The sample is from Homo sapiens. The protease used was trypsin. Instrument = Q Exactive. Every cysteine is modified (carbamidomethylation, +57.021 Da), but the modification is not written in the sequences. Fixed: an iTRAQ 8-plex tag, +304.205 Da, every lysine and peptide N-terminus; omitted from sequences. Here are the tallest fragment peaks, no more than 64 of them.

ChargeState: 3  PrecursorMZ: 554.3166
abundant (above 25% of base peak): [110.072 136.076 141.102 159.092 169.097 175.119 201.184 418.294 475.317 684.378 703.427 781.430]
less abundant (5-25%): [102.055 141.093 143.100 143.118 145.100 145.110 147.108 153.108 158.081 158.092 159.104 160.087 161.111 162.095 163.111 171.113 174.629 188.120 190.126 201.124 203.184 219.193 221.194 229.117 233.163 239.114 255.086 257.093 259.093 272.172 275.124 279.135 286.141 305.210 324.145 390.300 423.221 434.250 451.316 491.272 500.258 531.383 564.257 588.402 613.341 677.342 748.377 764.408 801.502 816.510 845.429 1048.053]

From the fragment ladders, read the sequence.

The uncharged mass of the precursor at m/z 554.3166 (3+) is 1659.928 Da.

y ions in order from the C-terminus, measured from water plus a proton (19.018):
y1 175.119: +156.101 = R
y? 564.257: +389.138 = residues not identified by this step
y? 677.342: +113.085 = L/I
y? 748.377: +71.035 = A
y? 845.429: +97.052 = P
Gap between the last y ion and the whole peptide (MH+): 815.51 = residues not identified by this step

b-ion ladder, read starting at the N-terminus, from a single proton (1.007):
b1 418.294: +417.287 = L/I with the terminal +304.21
b2 475.317: +57.023 = G
b3 588.402: +113.085 = L/I
b4 703.427: +115.025 = D
b5 816.510: +113.083 = L/I

Together the steps give LGLDLPAL(389.138 Da)R, with each open stretch written as its mass. L is written for L/I.

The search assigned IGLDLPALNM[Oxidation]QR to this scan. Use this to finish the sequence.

389.138 Da is NM[Oxidation]Q, whose residues add up to 389.137.
Total: 1659.928 Da calculated, 1659.928 Da from the precursor.

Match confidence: 0.99
Peak labels:
158.092,y1-NH3+
175.119,y1+
286.141,internal GLD
390.300,a1+
418.294,b1+
423.221,y7++
475.317,b2+
500.258,y4-CH4SO+
564.257,y4+
588.402,b3+
613.341,y5-CH4SO+
677.342,y5+
684.378,y6-CH4SO+
703.427,b4+
748.377,y6+
781.430,y7-CH4SO+
816.510,b5+
845.429,y7+